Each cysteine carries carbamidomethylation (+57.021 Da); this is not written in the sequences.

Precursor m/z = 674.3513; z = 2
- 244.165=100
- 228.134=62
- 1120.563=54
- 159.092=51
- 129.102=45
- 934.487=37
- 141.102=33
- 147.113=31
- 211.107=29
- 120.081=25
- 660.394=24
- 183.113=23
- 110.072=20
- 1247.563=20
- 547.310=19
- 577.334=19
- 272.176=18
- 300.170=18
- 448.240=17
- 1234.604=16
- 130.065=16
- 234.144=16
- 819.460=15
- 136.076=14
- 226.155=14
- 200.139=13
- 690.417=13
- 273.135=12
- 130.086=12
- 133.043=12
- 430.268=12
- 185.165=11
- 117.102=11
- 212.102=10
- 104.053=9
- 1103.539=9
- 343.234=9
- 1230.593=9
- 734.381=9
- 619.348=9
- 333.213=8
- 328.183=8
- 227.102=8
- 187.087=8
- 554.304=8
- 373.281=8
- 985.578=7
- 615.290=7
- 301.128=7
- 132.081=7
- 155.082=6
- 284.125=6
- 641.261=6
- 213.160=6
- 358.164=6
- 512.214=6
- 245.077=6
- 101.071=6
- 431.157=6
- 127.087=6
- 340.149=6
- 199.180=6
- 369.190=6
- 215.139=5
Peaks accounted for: 147.113 [y1], 244.165 [y2], 343.234 [y3], 430.268 [y4], 577.334 [y5], 690.417 [y6], 819.460 [y7], 934.487 [y8], 1120.563 [y9], 1234.604 [y10], 228.134 [b2], 129.102 [y1-18], 130.086 [y1-17], 226.155 [y2-18], 1103.539 [y9-17], 211.107 [b2-17], 512.214 [b4-17], 641.261 [b5-17], 200.139 [a2], 245.077 [int DE], 273.135 [int NW-28], 301.128 [int NW], 431.157 [int WDE], 120.081 [imm F], 159.092 [imm W]
First choice: INWDELFSVPK
Confidence: 99%
Chemical formula: C64H94N14O18; Calculated monoisotopic mass: 1346.6871 Da; Error: +0.7 ppm; Share of listed intensity explained: 58%; Backbone bonds with an ion: 10 of 10; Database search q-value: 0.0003; Species: Nematostella vectensis; Order not fixed by the main ion series: none

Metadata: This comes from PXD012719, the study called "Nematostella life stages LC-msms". Organism(s): Nematostella vectensis. enzyme=trypsin. Tandem mass spectra were obtained on Q Exactive. These are deconvoluted peaks, so an ion of higher charge, the precursor included, can appear at its 1+ m/z.